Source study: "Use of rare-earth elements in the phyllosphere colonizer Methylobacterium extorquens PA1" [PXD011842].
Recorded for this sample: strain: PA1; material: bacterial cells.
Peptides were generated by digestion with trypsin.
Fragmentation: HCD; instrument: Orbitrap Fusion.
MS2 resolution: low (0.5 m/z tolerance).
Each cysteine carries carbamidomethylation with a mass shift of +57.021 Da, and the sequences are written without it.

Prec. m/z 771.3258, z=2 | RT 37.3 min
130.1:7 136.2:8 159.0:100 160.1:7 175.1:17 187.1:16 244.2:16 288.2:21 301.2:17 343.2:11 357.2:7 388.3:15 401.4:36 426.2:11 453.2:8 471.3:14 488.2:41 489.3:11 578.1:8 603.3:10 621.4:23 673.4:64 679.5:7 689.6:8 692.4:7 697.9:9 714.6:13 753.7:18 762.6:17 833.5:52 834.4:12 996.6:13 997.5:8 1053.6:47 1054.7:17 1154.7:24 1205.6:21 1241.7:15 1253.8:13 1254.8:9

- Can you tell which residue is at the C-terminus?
  R, that is, arginine.

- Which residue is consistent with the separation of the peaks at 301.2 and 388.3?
  Between the peaks lies a gap of 87.1, matching serine (S), for which the residue mass is 87.0.

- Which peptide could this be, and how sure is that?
  GGWSTGYCGQSPER
Confidence: 0.99
Not ruled out: none close

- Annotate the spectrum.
    159.0 W immonium
  673.4 y6
  833.5 y7
  1053.6 y9
  488.2 y4
  401.4 y3
  1154.7 y10
  621.4 y11²⁺
  301.2 b3
  1054.7 y9 iso1
  762.6 p-H2O²⁺
  175.1 y1
  388.3 b4
  1241.7 y11
  471.3 b5-H2O or y4-NH3
  714.6 y12²⁺
  996.6 y8
  834.4 y7 iso1
  578.1 y10²⁺
  997.5 y8 iso1
  136.2 Y immonium
  692.4 b7-NH3

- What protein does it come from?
  Formate dehydrogenase alpha subunit (Tat pathway signal) (fdh3A, A0A1P8QL43), residues 614 to 627 (shared; other genes: 1).

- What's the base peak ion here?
  m/z 159.0 is W immonium: the immonium ion of tryptophan.

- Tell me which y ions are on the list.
  y1, y3, y4, y6, y7, y8, y9, y10, y11 and y12.